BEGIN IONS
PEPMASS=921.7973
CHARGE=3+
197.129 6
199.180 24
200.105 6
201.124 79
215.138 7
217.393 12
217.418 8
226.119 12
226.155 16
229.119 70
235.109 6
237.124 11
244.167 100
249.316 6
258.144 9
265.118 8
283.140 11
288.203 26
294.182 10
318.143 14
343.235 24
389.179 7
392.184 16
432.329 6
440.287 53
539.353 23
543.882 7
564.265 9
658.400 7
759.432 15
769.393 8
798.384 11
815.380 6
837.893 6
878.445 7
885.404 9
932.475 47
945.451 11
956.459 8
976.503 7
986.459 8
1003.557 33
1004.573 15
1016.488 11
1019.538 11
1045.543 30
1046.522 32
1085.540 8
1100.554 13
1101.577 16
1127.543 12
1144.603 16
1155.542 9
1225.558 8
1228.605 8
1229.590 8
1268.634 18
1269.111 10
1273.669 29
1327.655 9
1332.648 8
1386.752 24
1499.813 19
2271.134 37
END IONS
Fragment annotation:
  244.167 y2
  343.235 y3
  440.287 y4
  539.353 y5
  932.475 y8
  1045.543 y9
  1144.603 y10
  1273.669 y11
  1386.752 y12
  1499.813 y13
  1100.554 y19^2+
  2271.134 y20
  1332.648 y23^2+
  229.119 b2
  392.184 b3
  564.265 b5
  226.155 y2-H2O
  201.124 a2
  197.129 int. VP
  235.109 int. AY
  237.124 int. YT-CO
  265.118 int. YT
  294.182 int. PVP
ID: VEYTAYEDGVHLIEVLYDDVPVPK, probability 99%
PTMs: none
Chemical formula: C128H191N27O41
Calculated monoisotopic mass: 2762.3691 Da
Precursor mass error: +0.4 ppm
Matched intensity: 58%
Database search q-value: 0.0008
Organism: Danio rerio

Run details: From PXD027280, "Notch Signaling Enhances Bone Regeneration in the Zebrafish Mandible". Source species: Danio rerio. Homogenized mandible tissue protein (200 µg) digested by FASP with LysC and trypsin, C18 desalted; nanoUPLC 180 min reversed-phase gradient on Q Exactive HF, positive ESI, Top15 data-dependent HCD. Conditions of this sample: material: regenerating mandible tissue. Digestion: trypsin. MS/MS acquired on Q Exactive HF. The software merged each recognised isotope cluster into one peak at charge 1.